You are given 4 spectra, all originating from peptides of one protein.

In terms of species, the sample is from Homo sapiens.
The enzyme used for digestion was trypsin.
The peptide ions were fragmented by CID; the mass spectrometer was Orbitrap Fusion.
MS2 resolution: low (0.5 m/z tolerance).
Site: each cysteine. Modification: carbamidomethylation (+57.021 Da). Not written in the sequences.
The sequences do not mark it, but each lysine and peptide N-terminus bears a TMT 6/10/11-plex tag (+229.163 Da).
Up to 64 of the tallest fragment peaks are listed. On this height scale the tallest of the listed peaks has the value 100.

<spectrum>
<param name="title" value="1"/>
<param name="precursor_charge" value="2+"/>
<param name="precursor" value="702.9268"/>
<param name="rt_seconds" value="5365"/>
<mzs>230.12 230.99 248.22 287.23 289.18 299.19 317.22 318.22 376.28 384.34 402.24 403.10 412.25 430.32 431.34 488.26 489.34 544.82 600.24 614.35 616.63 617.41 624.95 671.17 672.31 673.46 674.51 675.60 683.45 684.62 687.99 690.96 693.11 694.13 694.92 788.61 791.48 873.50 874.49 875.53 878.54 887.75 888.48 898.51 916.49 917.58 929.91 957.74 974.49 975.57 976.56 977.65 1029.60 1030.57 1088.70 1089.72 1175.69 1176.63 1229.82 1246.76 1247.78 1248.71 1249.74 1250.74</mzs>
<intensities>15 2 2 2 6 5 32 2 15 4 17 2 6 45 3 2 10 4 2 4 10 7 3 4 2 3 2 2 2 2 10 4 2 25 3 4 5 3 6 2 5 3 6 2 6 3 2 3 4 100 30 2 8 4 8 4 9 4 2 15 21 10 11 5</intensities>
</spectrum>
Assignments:
376.28  y1 +K
489.34  y2 +L
617.41  y3 +Q
791.48  y5 +SS
878.54  y6 +S
975.57  y7 +P
488.26  y7++
1088.70  y8 +L
544.82  y8++
317.22  b1 +S
430.32  b2 +L
614.35  b4 +PS
916.49  b7 +SSQ
1029.60  b8 +L
412.25  b2-H2O
683.45  b5-H2O
898.51  b7-H2O
289.18  a1
402.24  a2
888.48  a7
694.13  parent-H2O++
431.34  b2 iso1
917.58  b7 iso1
976.56  y7 iso1
1030.57  b8 iso1
1089.72  y8 iso1
Likeliest peptide: SLPSSSQLK
Confidence: almost certain, 99%

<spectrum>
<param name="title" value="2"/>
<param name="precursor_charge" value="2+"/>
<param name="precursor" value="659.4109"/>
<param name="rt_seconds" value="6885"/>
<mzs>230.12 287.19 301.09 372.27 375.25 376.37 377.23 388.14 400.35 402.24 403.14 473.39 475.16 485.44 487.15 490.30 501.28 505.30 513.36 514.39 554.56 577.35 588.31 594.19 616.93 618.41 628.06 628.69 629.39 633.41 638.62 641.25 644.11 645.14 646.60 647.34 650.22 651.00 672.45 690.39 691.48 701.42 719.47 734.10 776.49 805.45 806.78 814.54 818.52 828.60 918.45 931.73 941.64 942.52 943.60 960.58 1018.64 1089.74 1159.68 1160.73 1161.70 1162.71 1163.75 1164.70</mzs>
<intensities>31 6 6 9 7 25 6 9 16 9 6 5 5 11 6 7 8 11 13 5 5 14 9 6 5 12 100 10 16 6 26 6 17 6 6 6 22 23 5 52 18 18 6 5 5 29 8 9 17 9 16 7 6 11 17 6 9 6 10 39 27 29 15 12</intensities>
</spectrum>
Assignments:
376.37  y1 +K
490.30  y2 +N
577.35  y3 +S
690.39  y4 +L
805.45  y5 +D
918.45  y6 +I
287.19  b1 +G
400.35  b2 +L
513.36  b3 +I
628.06  b4 +D
828.60  b6 +LS
942.52  b7 +N
473.39  y2-NH3
672.45  y4-H2O
372.27  a2
485.44  a3
650.22  parent-H2O++
377.23  y1 iso1
514.39  b3 iso1
691.48  y4 iso1
Likeliest peptide: GLIDLSNK
Confidence: almost certain, 99%

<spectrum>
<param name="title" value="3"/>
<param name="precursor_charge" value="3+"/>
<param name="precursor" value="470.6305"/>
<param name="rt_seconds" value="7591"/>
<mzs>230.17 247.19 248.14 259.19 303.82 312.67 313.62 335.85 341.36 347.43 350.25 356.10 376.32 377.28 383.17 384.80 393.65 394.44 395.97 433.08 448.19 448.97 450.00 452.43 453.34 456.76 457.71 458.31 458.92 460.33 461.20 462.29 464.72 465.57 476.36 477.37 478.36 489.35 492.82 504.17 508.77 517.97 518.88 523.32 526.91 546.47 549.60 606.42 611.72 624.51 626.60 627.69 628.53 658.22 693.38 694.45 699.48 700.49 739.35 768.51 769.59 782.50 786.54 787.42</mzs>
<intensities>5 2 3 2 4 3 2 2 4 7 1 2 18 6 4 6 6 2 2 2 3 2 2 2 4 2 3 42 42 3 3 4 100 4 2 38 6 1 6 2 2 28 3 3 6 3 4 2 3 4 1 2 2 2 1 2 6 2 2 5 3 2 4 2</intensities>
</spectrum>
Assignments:
376.32  y1 +K
477.37  y2 +T
624.51  y3 +F
782.50  y5 +AS
628.53  b4
699.48  b5 +A
786.54  b6 +S
517.97  b8++ +FT
460.33  y2-NH3
768.51  b6-H2O
458.31  b7-H2O++
464.72  parent-H2O+++
377.28  y1 iso1
478.36  y2 iso1
700.49  b5 iso1
769.59  b6-H2O iso1
787.42  b6 iso1
Likeliest peptide: LLATASFTK
Confidence: almost certain, 99%

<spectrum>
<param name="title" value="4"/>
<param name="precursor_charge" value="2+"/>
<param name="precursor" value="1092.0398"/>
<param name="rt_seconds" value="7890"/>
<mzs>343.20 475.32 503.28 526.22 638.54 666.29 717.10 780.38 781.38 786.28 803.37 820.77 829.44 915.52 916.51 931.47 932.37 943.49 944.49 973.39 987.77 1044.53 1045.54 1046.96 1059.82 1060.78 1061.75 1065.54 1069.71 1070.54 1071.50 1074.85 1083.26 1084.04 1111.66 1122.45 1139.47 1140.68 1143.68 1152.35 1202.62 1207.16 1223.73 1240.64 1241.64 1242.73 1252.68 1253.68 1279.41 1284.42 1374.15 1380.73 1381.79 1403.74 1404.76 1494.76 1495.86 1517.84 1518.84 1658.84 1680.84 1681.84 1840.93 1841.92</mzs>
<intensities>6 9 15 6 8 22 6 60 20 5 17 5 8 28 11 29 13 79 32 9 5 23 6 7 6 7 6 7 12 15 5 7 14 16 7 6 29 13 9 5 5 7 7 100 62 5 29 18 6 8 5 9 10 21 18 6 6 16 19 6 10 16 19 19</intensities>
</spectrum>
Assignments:
526.22  y4
803.37  y6 +NY
931.47  y7 +Q
1044.53  y8 +I
1143.68  y9 +V
1240.64  y10 +P
1403.74  y11 +Y
1517.84  y12 +N
1680.84  y13 +Y
1840.93  y14 +C
343.20  b1 +L
503.28  b2 +C
666.29  b3 +Y
780.38  b4 +N
943.49  b5 +Y
1139.47  b7 +PV
1252.68  b8 +I
1380.73  b9 +Q
1494.76  b10 +N
786.28  y6-NH3
1223.73  y10-NH3
1122.45  b7-NH3
475.32  a2
915.52  a5
1111.66  a7
1083.26  parent-H2O++
781.38  b4 iso1
932.37  y7 iso1
944.49  b5 iso1
1045.54  y8 iso1
1241.64  y10 iso1
1253.68  b8 iso1
1404.76  y11 iso1
1495.86  b10 iso1
1518.84  y12 iso1
1841.92  y14 iso1
Likeliest peptide: LCYNYPVIQNYYTSR
Confidence: almost certain, 99%

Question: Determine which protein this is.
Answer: Protein ELYS (AHCTF1, Q8WYP5).